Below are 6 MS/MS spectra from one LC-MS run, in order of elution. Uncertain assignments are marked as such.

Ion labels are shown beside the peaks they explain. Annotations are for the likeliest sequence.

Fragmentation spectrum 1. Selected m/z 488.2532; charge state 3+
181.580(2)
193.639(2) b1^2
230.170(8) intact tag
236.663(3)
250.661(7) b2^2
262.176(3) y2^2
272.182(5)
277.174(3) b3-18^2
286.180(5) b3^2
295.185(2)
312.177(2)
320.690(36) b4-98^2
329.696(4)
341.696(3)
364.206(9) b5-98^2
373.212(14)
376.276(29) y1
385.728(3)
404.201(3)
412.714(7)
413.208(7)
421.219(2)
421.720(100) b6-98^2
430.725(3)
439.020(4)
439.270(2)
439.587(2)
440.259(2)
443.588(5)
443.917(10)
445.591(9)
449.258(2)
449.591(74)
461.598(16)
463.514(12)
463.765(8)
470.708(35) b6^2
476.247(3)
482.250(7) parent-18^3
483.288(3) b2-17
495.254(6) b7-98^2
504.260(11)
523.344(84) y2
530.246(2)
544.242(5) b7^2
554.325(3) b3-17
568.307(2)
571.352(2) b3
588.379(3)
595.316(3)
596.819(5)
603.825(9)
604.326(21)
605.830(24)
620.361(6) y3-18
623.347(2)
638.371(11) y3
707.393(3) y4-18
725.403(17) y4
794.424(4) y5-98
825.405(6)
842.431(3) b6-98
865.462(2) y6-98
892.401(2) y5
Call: (tmt)-RNAS(ph)SDFK(tmt) [0.98]
Calculated monoisotopic mass: 1461.7383 Da
Backbone bonds with an ion: 7 of 7
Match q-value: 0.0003
Order taken from the database: none

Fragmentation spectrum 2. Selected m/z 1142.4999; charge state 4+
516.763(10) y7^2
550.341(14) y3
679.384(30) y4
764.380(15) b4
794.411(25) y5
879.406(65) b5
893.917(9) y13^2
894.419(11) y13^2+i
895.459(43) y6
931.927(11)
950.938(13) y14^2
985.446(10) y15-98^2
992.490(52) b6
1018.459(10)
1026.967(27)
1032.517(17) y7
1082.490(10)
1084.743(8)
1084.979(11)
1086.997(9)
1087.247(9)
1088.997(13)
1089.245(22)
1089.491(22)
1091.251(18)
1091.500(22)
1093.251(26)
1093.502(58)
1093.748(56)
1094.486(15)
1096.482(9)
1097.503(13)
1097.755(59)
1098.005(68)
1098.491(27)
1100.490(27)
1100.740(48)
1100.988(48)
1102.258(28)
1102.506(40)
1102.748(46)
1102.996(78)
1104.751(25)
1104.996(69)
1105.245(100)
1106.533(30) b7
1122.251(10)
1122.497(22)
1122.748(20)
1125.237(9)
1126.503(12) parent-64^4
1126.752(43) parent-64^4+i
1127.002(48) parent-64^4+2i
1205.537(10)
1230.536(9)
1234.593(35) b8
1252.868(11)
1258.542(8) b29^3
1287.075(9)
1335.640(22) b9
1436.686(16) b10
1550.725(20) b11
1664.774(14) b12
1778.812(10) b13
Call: (tmt)-EQNYDINQTTNNNTYNNQTS(ph)NHM(ox)NENLHTDESSK(tmt) [0.60]; else (tmt)-EQNYDINQTTNNNT(ph)YNNQTSNHM(ox)NENLHTDESSK(tmt) [0.15]; else (tmt)-EQNYDINQTTNNNTYNNQT(ph)SNHM(ox)NENLHTDESSK(tmt) [0.10]; else (tmt)-EQNYDINQTTNNNTY(ph)NNQTSNHM(ox)NENLHTDESSK(tmt) [0.10]
Same sequence; the site is what is uncertain.

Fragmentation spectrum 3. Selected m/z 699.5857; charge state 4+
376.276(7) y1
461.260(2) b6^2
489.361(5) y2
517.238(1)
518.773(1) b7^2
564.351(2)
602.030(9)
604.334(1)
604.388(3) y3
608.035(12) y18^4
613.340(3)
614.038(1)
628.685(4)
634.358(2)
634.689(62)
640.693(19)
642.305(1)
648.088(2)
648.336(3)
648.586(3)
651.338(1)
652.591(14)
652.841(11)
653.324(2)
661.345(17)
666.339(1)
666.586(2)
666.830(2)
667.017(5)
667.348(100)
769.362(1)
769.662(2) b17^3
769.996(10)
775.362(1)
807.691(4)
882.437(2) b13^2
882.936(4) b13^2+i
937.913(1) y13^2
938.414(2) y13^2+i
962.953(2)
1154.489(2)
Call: (tmt)-HVNNNLDNNRDDIC(cam)S(ph)TDLK(tmt) [0.65]; else (tmt)-HVNNNLDNNRDDIC(cam)ST(ph)DLK(tmt) [0.25]
Same sequence; the site is what is uncertain.

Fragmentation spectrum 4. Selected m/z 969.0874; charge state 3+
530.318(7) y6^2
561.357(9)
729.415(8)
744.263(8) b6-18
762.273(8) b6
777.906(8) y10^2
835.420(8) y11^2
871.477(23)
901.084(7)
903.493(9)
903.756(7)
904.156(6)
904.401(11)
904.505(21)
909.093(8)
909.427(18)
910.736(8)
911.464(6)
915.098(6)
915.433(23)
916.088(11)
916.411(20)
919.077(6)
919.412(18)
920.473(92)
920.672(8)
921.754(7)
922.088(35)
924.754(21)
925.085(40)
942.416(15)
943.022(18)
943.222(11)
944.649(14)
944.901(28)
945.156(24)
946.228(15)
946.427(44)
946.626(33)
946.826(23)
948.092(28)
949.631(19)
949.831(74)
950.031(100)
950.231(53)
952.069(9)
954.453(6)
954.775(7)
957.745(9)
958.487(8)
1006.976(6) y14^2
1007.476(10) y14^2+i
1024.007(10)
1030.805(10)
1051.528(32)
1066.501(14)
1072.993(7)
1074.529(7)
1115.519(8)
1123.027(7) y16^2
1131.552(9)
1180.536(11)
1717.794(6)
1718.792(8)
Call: (ac)-M(ox)NNENTMNNDDNTS(ph)LYHNLRK(tmt) [0.55]; else (ac)-M(ox)NNENTMNNDDNTSLY(ph)HNLRK(tmt) [0.20]; else (ac)-M(ox)NNENTMNNDDNT(ph)SLYHNLRK(tmt) [0.15]
Same sequence; the site is what is uncertain.

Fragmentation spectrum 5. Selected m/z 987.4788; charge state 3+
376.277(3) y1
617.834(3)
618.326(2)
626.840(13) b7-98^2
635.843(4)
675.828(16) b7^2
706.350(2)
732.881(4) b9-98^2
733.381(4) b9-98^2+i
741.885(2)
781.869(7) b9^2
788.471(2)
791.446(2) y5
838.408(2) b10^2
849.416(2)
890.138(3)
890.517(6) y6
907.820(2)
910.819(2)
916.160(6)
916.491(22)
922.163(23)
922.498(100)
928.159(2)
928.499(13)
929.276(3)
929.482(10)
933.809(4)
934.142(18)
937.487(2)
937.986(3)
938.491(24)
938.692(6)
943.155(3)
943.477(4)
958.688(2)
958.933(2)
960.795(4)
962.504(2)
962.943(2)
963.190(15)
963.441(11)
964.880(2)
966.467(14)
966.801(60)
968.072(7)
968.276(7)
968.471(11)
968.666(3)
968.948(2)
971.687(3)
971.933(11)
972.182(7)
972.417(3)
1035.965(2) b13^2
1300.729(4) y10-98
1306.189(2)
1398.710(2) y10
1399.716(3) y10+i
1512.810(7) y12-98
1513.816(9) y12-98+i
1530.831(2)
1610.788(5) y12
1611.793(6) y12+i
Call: (tmt)-ENS(ph)THK(tmt)DPDLS(ph)LDVNAETK(tmt) [0.60]; else (tmt)-ENST(ph)HK(tmt)DPDLS(ph)LDVNAETK(tmt) [0.30]
Same sequence; the site is what is uncertain.

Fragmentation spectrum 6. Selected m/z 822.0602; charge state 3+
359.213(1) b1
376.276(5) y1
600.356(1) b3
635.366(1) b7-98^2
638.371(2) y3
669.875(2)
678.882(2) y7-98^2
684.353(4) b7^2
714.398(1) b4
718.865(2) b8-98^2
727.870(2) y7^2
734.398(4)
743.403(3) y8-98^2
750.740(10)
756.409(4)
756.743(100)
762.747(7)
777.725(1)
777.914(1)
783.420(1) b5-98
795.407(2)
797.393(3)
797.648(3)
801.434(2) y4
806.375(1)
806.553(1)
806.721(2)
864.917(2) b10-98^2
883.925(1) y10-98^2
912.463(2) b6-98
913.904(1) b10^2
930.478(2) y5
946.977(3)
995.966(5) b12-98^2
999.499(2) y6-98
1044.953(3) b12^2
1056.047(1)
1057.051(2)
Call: (tmt)-EIQNS(ph)EK(tmt)S(ph)EYFDK(tmt) [0.99]
Calculated monoisotopic mass: 2463.1580 Da
Backbone bonds with an ion: 9 of 12
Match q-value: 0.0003
Order taken from the database: I2-Q3, S5-E6, F11-D12

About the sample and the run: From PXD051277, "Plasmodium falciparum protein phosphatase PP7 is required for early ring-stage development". This sample is of Plasmodium falciparum 3D7 origin. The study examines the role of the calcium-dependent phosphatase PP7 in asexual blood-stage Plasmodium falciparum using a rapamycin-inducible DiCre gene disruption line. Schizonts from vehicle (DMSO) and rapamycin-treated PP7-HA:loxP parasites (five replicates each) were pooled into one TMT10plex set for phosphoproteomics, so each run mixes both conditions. The sample: strain: 3D7 DiCre PP7-HA:loxP; material: schizonts (saponin-lysed parasite pellet); medium: RPMI 1640 with Albumax II in human erythrocytes; extract: SMOAC phosphopeptide enrichment, basic reversed-phase fractionation; tmt channels: vehicle (DMSO) vs rapamycin-induced PP7 disruption, 5 each; fraction: fraction 4. Digestion protease: trypsin. Mass spectrometer Orbitrap Eclipse, fragmentation CID.